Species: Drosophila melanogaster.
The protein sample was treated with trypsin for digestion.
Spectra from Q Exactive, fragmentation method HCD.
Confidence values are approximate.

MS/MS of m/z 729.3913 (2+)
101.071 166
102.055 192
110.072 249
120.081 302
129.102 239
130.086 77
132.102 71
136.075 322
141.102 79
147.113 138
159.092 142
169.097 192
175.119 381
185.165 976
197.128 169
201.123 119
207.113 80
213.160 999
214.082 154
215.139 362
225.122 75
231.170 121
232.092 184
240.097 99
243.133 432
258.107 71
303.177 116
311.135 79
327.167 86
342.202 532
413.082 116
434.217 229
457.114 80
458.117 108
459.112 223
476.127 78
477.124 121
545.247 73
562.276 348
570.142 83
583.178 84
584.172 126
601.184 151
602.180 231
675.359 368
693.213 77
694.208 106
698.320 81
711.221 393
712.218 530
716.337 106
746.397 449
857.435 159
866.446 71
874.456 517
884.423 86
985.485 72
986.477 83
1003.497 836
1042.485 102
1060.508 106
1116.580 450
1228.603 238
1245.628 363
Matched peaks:
- 175.119: y1 +R
- 303.177: y2 +Q
- 434.217: y3 +M
- 562.276: y4 +Q
- 675.359: y5 +L
- 746.397: y6 +A
- 874.456: y7 +Q
- 1003.497: y8 +E
- 1116.580: y9 +I
- 1245.628: y10 +E
- 213.160: b2 +VL
- 342.202: b3 +E
- 545.247: y4-NH3
- 857.435: y7-NH3
- 985.485: y8-H2O
- 986.477: y8-NH3
- 1228.603: y10-NH3
- 185.165: a2
- 215.139: int(LE-CO)
- 225.122: int(LE-H2O)
- 240.097: int(EQ-H2O)
- 243.133: int(LE)
- 258.107: int(EQ)
- 101.071: imm. Q
- 102.055: imm. E
Possible identities: {"VLEIEQALQMQR": "99%"}
Precursor error: -1.9 ppm | Intensity explained: 59% | Bonds covered: 10 of 11 | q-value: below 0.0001 | Organism: Drosophila melanogaster | Residues the ladder does not order: V1-L2